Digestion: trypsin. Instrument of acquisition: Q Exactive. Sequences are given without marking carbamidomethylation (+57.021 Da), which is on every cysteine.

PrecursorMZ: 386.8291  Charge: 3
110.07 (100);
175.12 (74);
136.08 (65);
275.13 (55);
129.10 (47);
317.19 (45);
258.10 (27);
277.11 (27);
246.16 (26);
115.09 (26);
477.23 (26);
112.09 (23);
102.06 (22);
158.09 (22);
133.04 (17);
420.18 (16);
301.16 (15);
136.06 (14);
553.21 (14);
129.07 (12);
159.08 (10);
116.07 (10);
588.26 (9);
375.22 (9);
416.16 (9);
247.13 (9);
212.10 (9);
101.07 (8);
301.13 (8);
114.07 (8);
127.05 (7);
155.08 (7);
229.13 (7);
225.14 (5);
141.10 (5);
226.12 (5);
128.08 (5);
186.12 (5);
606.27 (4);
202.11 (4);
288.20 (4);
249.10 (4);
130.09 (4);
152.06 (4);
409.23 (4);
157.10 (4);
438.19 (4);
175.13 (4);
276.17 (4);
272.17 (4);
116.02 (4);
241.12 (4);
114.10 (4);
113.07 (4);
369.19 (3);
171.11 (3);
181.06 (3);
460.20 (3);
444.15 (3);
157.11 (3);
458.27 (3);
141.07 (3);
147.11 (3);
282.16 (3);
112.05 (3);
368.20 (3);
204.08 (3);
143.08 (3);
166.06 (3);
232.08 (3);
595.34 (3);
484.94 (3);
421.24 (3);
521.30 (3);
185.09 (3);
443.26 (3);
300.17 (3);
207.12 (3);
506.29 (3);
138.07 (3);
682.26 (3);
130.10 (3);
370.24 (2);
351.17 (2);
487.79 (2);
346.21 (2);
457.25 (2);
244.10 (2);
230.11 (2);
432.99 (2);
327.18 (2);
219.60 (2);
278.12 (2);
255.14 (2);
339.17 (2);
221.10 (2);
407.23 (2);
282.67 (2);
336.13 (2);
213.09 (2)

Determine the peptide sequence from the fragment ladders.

With m/z 386.8291 and charge 3+, the precursor has a neutral mass of 1157.465 Da.

y-ion series, C-terminus onward, starting at 19.018 (water plus a proton):
y1 175.12: +156.10 = R
y2 246.16: +71.04 = A
y3 317.19: +71.03 = A
y4 477.23: +160.04 = C(+57.02)
y5 606.27: +129.04 = E
Interval from the last y ion to the full peptide (MH+): 552.20 = unidentified residues

b-ion ladder, read starting at the N-terminus, from a single proton (1.007):
b2 275.13: +274.12 = a gap consistent with H + H
b3 438.19: +163.06 = Y
b4 553.21: +115.02 = D
b5 682.26: +129.05 = E

Partial sequence: (274.12 Da)YDECAAR.

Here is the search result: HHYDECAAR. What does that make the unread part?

Gap 274.12 -> HH (274.118)
The whole peptide comes to 1157.467 Da, against 1157.465 measured.

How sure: almost certain, 99%
Fragment ions: immonium E 102.06, immonium H 110.07, immonium R-NH3 112.09, internal AA-CO 115.09, immonium C(cam) 133.04, immonium Y 136.08, b2++ 138.07, internal AA 143.08, y1-H2O 157.11, y1-NH3 158.09, y1 175.12, internal CA-CO 204.08, b3++ 219.60, y2-NH3 229.13, internal CA 232.08, y2 246.16, a2 247.13, b2 275.13, b4++ 277.11, y3-NH3 300.17, internal HY 301.13, y3 317.19, internal HYD 416.16, b3-H2O 420.18, b3 438.19, y4-NH3 460.20, y4 477.23, b4 553.21, y5-H2O 588.26, y5 606.27, b5 682.26